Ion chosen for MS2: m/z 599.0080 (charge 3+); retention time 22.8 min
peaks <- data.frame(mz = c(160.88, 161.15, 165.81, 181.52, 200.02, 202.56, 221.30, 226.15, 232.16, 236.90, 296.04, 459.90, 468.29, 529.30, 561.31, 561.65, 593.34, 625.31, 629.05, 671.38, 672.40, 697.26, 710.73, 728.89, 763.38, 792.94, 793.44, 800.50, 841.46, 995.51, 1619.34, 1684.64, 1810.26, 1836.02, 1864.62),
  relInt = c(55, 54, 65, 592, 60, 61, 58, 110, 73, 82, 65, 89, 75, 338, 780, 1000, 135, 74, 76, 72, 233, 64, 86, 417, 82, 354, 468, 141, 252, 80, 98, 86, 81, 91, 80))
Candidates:
1) LPKDEQGQVKAEAILR: 0.90
Theoretical neutral mass: 1793.9999 Da
Precursor error: +1.2 ppm
Explained intensity: 60%
Bond coverage: 6 of 15
Organism: Chlamydomonas reinhardtii
Measured neutral mass: 1794.002 Da
Marked peaks: y6 at 672.40; y7 at 800.50; y12^2+ at 671.38; y13^2+ at 728.89; y14^2+ at 792.94; y15^2+ at 841.46; y15^3+ at 561.31; b9 at 995.51; precursor-NH3^3+ at 593.34; y15^3+ isotope at 561.65; y14^2+ isotope at 793.44

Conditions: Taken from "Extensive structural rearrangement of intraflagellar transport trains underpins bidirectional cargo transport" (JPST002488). This one is from Chlamydomonas reinhardtii. Recorded for this sample: strain: CC-4422 (dhc1b-3, mt+); genotype: dhc1b-3 temperature-sensitive dynein-2 heavy chain mutant; material: cilia; treatment: 34 °C for 10 hours, in situ DSSO cross-linking; medium: Tris-acetate-phosphate (TAP); extract: DSSO cross-linked peptides, size exclusion chromatography fraction; fraction: SEC C4. Enzymatic digestion was performed using trypsin. Analysis was carried out on Orbitrap Eclipse.